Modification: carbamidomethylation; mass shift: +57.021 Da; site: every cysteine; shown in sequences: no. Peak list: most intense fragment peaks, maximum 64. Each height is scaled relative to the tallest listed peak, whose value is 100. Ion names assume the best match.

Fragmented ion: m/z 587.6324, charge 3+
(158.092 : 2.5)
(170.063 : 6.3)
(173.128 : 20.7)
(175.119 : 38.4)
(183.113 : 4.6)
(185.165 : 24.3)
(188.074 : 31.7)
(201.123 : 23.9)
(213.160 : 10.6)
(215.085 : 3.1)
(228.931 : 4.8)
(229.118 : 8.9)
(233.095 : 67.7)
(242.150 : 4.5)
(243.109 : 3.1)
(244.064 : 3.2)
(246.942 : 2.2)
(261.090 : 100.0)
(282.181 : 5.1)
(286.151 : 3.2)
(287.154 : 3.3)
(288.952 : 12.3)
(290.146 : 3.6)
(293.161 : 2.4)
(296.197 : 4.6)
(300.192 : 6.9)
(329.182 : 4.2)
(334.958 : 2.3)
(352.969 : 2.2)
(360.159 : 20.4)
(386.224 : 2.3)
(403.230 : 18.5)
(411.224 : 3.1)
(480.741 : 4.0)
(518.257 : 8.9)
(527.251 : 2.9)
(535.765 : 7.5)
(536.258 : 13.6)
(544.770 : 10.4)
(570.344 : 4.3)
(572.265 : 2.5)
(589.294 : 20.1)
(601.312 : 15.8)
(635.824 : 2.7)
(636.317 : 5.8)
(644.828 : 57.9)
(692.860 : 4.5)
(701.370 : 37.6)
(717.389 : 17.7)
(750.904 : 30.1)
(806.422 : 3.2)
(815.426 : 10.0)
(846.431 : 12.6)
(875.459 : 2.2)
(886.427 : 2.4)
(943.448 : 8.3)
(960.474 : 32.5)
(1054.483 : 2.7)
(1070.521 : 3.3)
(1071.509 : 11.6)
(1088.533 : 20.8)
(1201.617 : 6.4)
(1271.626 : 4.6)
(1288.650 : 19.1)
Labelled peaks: 175.119 [y(1)], 290.146 [y(2)], 403.230 [y(3)], 518.257 [y(4)], 589.294 [y(5)], 717.389 [y(6)], 846.431 [y(7)], 960.474 [y(8)], 480.741 [y(8)^2], 1088.533 [y(9)], 544.770 [y(9)^2], 1201.617 [y(10)], 601.312 [y(10)^2], 1288.650 [y(11)], 644.828 [y(11)^2], 701.370 [y(12)^2], 750.904 [y(13)^2], 815.426 [y(14)^2], 261.090 [b(2)], 360.159 [b(3)], 158.092 [y(1)-17], 572.265 [y(5)-17], 943.448 [y(8)-17], 1070.521 [y(9)-18], 1071.509 [y(9)-17], 535.765 [y(9)-18^2], 536.258 [y(9)-17^2], 1271.626 [y(11)-17], 635.824 [y(11)-18^2], 636.317 [y(11)-17^2], 692.860 [y(12)-17^2], 806.422 [y(14)-18^2], 233.095 [a(2)], 173.128 [IS-28 internal], 183.113 [IS-18 internal], 185.165 [VI-28 internal], 201.123 [IS internal], 213.160 [VI internal], 229.118 [EV internal], 242.150 [LQ internal], 243.109 [QN internal], 282.181 [VIS-18 internal], 300.192 [VIS internal], 329.182 [SLQ internal]
Assignment: MEVISLQNEKADLDR - very high
PTMs: none
Calculated mass: 1759.8774 Da
Matched intensity: 88%
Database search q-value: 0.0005
From protein: DNA repair protein RAD50 (RAD50, Q92878)
Protein positions: 502-516
Protein's organism: Homo sapiens
Order taken from the database: none

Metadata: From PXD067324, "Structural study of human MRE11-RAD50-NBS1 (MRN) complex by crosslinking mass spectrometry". The sample material stems from Homo sapiens. Recorded for this sample: material: purified recombinant MRN complex with ATM and DNA; strain: Expi293F (expression host); treatment: BS3 crosslinking with 80 bp dsDNA, ATP and ATM; extract: in-gel trypsin digest. Digestion of the proteins employed trypsin. The spectra were recorded on Orbitrap Exploris 480. Fragment m/z values are singly charged equivalents where a charge could be assigned, and as recorded otherwise.